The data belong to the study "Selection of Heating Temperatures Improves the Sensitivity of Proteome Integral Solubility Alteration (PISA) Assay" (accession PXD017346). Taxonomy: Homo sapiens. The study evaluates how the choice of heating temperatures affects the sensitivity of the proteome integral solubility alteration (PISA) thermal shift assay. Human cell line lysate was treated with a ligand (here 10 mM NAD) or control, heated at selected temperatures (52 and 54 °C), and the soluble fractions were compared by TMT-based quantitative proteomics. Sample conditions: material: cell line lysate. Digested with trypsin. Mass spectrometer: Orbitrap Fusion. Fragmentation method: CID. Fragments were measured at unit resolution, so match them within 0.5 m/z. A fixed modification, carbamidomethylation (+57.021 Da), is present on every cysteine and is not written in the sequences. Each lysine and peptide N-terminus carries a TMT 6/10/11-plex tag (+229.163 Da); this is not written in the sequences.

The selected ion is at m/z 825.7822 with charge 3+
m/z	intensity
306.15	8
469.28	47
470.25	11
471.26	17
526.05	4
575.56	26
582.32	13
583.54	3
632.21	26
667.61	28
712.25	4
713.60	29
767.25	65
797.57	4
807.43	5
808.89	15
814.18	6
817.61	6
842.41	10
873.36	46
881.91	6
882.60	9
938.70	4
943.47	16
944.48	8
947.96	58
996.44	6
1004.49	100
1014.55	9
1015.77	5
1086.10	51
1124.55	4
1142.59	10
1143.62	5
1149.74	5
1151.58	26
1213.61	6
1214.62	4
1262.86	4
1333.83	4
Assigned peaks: 306.15: y2, 469.28: y3, 582.32: y4, 842.41: y6, 943.47: y7, 1014.55: y8, 1142.59: y9, 1213.61: y10, 713.60: y12++, 882.60: y15++, 471.26: b2, 1149.74: b9, 575.56: b9++, 1262.86: b10, 632.21: b10++, 1333.83: b11, 667.61: b11++, 767.25: b13++, 947.96: b16++, 1004.49: b17++, 1151.58: b19++, 996.44: y8-H2O, 1124.55: y9-H2O, 807.43: b6-H2O, 938.70: b16-H2O++, 797.57: a6, 873.36: b15-H2O++ or y15-H2O++, 470.25: y3 iso1, 944.48: y7 iso1, 1143.62: y9 iso1, 1214.62: y10 iso1
Best hit: LQPGSLPQVLAQATEMLYMR (99%)
Mods: only the fixed ones
Calculated monoisotopic mass: 2474.3228 Da
Precursor mass error: +0.8 ppm
Taxon: Homo sapiens
Neutral mass: 2474.325 Da
Residues the ladder does not order: L1-Q2, P3-S5, L6-Q8, E15-M16